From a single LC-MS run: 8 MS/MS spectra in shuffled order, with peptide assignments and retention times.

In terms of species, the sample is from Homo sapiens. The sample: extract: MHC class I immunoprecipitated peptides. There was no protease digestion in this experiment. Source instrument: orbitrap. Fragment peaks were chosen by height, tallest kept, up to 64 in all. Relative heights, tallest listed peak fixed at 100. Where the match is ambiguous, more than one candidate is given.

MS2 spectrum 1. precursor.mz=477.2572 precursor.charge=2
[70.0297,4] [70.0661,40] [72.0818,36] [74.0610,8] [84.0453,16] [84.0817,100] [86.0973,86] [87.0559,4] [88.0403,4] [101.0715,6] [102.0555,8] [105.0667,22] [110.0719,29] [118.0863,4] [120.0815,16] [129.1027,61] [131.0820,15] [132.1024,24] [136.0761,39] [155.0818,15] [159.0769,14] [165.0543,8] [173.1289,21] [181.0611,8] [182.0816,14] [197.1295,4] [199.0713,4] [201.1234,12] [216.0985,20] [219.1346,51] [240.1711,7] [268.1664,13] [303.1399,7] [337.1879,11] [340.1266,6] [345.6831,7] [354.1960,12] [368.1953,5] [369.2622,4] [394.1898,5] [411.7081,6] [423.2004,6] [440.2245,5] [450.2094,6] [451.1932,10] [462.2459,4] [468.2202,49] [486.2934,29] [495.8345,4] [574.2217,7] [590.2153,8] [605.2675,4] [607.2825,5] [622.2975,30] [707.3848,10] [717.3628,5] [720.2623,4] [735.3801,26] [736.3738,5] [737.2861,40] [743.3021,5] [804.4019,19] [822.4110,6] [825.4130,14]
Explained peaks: [(132.1024, "y1 +I"), (219.1346, "y2 +S"), (486.2934, "y5 +PGI"), (825.4130, "y8 +SDH"), (468.2202, "b4"), (622.2975, "b6 +PG"), (735.3801, "b7 +I"), (368.1953, "b7++"), (822.4110, "b8 +S"), (411.7081, "b8++"), (201.1234, "y2-H2O"), (450.2094, "b4-H2O"), (451.1932, "b4-NH3"), (605.2675, "b6-NH3"), (303.1399, "b6-NH3++"), (717.3628, "b7-H2O"), (804.4019, "b8-H2O"), (440.2245, "a4"), (707.3848, "a7"), (155.0818, "internal PG"), (268.1664, "internal PGI"), (340.1266, "internal SDH"), (70.0661, "imm P"), (84.0817, "imm K-NH3"), (86.0973, "imm L/I"), (88.0403, "imm D"), (110.0719, "imm H")]
Possible identities:
- KSDHPGISI (0.99)
tR = 40.7 min

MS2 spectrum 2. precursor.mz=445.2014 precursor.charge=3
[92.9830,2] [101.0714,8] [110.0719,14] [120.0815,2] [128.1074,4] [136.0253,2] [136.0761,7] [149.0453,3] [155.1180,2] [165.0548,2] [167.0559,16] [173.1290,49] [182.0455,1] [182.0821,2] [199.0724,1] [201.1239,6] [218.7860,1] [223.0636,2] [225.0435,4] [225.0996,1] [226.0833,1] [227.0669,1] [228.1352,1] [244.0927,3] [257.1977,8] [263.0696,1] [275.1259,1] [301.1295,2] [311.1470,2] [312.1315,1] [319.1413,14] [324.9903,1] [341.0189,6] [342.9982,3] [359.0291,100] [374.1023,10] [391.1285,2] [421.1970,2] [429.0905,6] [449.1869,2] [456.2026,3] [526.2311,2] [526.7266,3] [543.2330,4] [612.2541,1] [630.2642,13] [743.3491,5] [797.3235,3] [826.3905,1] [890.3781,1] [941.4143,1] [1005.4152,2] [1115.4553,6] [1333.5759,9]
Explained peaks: [(182.0821, "y1 +Y"), (319.1413, "y2 +H"), (456.2026, "y3 +H"), (543.2330, "y4 +S"), (630.2642, "y5 +S"), (743.3491, "y6 +L"), (890.3781, "y7 +M(+15.99)"), (1005.4152, "y8 +D"), (201.1239, "b2 +TV"), (301.1295, "y2-H2O"), (612.2541, "y5-H2O"), (826.3905, "y7-CH4SO"), (941.4143, "y8-CH4SO"), (1115.4553, "y9-H2O"), (173.1290, "a2"), (312.1315, "internal SSH"), (391.1285, "internal QDM(+15.99)"), (101.0714, "imm Q"), (110.0719, "imm H"), (136.0761, "imm Y")]
Possible identities:
- TVQDM(+15.99)LSSHHY (0.99)
tR = 39.2 min

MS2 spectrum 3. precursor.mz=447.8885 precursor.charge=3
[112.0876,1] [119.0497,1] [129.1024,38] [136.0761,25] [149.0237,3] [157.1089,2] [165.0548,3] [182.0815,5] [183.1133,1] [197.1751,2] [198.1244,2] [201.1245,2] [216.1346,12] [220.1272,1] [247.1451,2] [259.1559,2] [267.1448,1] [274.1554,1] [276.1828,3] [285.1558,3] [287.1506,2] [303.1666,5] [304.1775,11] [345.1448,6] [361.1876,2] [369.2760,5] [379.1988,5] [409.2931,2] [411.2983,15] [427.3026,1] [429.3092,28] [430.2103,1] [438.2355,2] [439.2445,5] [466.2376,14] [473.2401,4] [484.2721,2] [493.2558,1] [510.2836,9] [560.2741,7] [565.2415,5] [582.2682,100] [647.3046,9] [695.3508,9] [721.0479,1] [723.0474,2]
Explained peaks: [(182.0815, "y1 +Y"), (345.1448, "y2 +Y"), (473.2401, "y3 +K"), (560.2741, "y4 +S"), (647.3046, "y5 +S"), (304.1775, "b2 +RF"), (582.2682, "b4 +YD"), (695.3508, "b5 +L"), (287.1506, "b2-NH3"), (565.2415, "b4-NH3"), (276.1828, "a2"), (439.2445, "a3"), (183.1133, "internal LS-H2O"), (198.1244, "internal SK-H2O"), (201.1245, "internal LS"), (216.1346, "internal SK"), (285.1558, "internal SSK-H2O"), (303.1666, "internal SSK"), (361.1876, "internal SKY-H2O"), (379.1988, "internal SKY"), (112.0876, "imm R-NH3"), (136.0761, "imm Y")]
Possible identities:
- RFYDLSSKYY (0.99)
tR = 57.8 min

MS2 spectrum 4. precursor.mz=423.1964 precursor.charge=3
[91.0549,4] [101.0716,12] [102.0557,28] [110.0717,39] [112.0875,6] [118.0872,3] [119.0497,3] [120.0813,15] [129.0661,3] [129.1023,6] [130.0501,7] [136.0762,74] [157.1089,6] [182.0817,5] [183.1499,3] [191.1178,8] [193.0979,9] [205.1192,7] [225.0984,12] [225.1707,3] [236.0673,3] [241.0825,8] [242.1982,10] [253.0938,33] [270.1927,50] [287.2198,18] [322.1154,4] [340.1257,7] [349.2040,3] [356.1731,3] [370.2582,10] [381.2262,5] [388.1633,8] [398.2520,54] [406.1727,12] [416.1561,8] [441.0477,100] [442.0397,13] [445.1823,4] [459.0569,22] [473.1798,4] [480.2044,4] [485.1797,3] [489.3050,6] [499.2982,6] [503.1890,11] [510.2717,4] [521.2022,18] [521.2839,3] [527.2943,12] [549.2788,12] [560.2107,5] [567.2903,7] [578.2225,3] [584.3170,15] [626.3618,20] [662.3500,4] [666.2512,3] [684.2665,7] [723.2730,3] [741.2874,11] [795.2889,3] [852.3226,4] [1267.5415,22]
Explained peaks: [(182.0817, "y1 +Y"), (406.1727, "y3 +HS"), (521.2022, "y4 +D"), (684.2665, "y5 +Y"), (741.2874, "y6 +G"), (270.1927, "b2 +RL"), (398.2520, "b3 +Q"), (527.2943, "b4 +E"), (584.3170, "b5 +G"), (388.1633, "y3-H2O"), (503.1890, "y4-H2O"), (666.2512, "y5-H2O"), (723.2730, "y6-H2O"), (852.3226, "y7-H2O"), (381.2262, "b3-NH3"), (191.1178, "b3-NH3++"), (510.2717, "b4-NH3"), (567.2903, "b5-NH3"), (242.1982, "a2"), (370.2582, "a3"), (499.2982, "a4"), (225.0984, "internal HS"), (253.0938, "internal DH"), (322.1154, "internal DHS-H2O"), (340.1257, "internal DHS"), (416.1561, "internal YDH"), (473.1798, "internal GYDH"), (101.0716, "imm Q"), (102.0557, "imm E"), (110.0717, "imm H"), (112.0875, "imm R-NH3"), (136.0762, "imm Y")]
Possible identities:
- RLQEGYDHSY (0.99)
tR = 33.1 min

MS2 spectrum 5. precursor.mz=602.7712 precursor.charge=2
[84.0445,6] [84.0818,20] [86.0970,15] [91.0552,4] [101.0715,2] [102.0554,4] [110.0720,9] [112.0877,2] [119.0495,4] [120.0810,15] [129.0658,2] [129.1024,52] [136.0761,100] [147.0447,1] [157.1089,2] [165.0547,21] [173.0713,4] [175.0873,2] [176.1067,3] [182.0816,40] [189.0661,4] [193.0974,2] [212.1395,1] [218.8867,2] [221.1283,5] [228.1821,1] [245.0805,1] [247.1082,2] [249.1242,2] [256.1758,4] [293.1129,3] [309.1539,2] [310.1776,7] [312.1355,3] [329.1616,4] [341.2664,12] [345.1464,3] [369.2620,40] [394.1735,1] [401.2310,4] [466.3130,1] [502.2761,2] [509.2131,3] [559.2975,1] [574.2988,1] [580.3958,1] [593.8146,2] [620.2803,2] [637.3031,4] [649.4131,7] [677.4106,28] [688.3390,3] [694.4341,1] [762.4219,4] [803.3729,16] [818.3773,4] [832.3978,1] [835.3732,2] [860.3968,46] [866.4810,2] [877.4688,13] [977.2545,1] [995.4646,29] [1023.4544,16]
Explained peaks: [(182.0816, "y1 +Y"), (345.1464, "y2 +Y"), (401.2310, "b3 +RLM"), (502.2761, "b4 +T"), (559.2975, "b5 +G"), (688.3390, "b6 +E"), (803.3729, "b7 +D"), (860.3968, "b8 +G"), (1023.4544, "b9 +Y"), (832.3978, "a8"), (995.4646, "a9"), (84.0445, "imm E-H2O"), (86.0970, "imm L/I"), (102.0554, "imm E"), (112.0877, "imm R-NH3"), (136.0761, "imm Y")]
Possible identities:
- RLMTGEDGYY (0.99)
tR = 49.0 min

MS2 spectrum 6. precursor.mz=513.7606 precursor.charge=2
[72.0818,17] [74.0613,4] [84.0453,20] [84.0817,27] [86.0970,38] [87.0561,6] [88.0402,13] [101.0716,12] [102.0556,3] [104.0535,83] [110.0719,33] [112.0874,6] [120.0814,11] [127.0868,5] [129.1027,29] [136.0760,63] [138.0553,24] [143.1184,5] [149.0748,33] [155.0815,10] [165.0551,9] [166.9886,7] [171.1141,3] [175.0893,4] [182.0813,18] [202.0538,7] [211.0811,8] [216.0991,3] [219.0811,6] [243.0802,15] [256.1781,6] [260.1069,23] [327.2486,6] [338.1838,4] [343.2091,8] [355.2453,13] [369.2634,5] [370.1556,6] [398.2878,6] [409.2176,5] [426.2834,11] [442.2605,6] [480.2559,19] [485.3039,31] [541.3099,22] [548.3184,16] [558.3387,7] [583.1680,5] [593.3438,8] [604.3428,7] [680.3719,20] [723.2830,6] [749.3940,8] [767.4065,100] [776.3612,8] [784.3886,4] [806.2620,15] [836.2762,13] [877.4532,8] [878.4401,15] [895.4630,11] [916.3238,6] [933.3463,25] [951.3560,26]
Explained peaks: [(182.0813, "y1 +Y"), (338.1838, "y2 +R"), (409.2176, "y3 +A"), (480.2559, "y4 +A"), (593.3438, "y5 +L"), (680.3719, "y6 +S"), (767.4065, "y7 +S"), (895.4630, "y8 +Q"), (260.1069, "b2 +MQ"), (749.3940, "y7-H2O"), (877.4532, "y8-H2O"), (878.4401, "y8-NH3"), (243.0802, "b2-NH3"), (216.0991, "internal QS"), (84.0453, "imm Q-NH3"), (86.0970, "imm L/I"), (101.0716, "imm Q"), (104.0535, "imm M"), (112.0874, "imm R-NH3"), (136.0760, "imm Y")]
Possible identities:
- MQSSLAARY (0.90)
tR = 42.7 min

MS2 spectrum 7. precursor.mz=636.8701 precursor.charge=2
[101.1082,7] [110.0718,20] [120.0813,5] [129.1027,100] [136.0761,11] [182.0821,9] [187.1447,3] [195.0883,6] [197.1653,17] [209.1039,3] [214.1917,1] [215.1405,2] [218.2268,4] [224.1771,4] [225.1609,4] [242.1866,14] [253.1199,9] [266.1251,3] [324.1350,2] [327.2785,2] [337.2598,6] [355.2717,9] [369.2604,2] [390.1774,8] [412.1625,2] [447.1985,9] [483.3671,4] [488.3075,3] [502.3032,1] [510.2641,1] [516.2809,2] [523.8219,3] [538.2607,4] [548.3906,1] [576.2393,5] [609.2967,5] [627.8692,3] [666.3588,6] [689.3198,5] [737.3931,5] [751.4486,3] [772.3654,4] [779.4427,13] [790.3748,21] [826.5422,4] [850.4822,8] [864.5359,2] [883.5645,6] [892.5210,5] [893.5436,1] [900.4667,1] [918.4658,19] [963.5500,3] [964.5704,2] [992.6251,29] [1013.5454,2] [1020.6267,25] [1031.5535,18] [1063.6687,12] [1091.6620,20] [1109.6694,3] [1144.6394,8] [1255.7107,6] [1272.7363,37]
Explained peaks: [(182.0821, "y1 +Y"), (253.1199, "y2 +A"), (390.1774, "y3 +H"), (447.1985, "y4 +G"), (576.2393, "y5 +E"), (689.3198, "y6 +L"), (790.3748, "y7 +T"), (918.4658, "y8 +K"), (1031.5535, "y9 +L"), (516.2809, "y9++"), (1144.6394, "y10 +L"), (242.1866, "b2 +KL"), (355.2717, "b3 +L"), (483.3671, "b4 +K"), (826.5422, "b7 +TLE"), (883.5645, "b8 +G"), (1020.6267, "b9 +H"), (1091.6620, "b10 +A"), (772.3654, "y7-H2O"), (900.4667, "y8-H2O"), (1013.5454, "y9-H2O"), (224.1771, "b2-H2O"), (225.1609, "b2-NH3"), (337.2598, "b3-H2O"), (502.3032, "b9-NH3++"), (101.1082, "a1"), (214.1917, "a2"), (327.2785, "a3"), (992.6251, "a9"), (1063.6687, "a10"), (627.8692, "p-H2O++"), (1272.7363, "p"), (187.1447, "internal TL-CO"), (195.0883, "internal GH"), (209.1039, "internal HA"), (215.1405, "internal TL"), (266.1251, "internal GHA"), (110.0718, "imm H"), (136.0761, "imm Y")]
Possible identities:
- KLLKTLEGHAY (0.99)
tR = 41.5 min

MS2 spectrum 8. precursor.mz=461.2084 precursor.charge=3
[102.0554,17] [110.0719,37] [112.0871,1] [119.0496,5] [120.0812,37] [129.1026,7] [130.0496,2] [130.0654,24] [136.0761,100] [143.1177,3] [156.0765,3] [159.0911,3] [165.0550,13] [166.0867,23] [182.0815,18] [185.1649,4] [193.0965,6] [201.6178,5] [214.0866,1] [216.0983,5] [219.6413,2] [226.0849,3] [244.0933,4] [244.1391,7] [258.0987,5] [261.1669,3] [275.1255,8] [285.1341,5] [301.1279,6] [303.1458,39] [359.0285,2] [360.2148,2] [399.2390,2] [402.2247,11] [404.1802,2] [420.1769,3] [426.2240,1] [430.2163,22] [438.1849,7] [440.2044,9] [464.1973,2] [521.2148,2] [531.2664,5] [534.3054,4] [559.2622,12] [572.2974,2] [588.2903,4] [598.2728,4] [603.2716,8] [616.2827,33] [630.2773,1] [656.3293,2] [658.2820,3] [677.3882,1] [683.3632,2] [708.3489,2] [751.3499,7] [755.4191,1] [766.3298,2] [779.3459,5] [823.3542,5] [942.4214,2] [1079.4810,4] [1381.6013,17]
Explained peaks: [(166.0867, "y1 +F"), (303.1458, "y2 +H"), (440.2044, "y3 +H"), (603.2716, "y4 +Y"), (766.3298, "y5 +Y"), (823.3542, "y6 +G"), (244.1391, "b2 +RS"), (430.2163, "b3 +W"), (559.2622, "b4 +E"), (616.2827, "b5 +G"), (779.3459, "b6 +Y"), (942.4214, "b7 +Y"), (1079.4810, "b8 +H"), (285.1341, "y2-H2O"), (598.2728, "b5-H2O"), (402.2247, "a3"), (531.2664, "a4"), (588.2903, "a5"), (751.3499, "a6"), (1381.6013, "p"), (275.1255, "internal HH"), (301.1279, "internal YH"), (521.2148, "internal GYYH"), (102.0554, "imm E"), (110.0719, "imm H"), (112.0871, "imm R-NH3"), (120.0812, "imm F"), (136.0761, "imm Y"), (159.0911, "imm W")]
Possible identities:
- RSWEGYYHHF (0.99)
tR = 47.1 min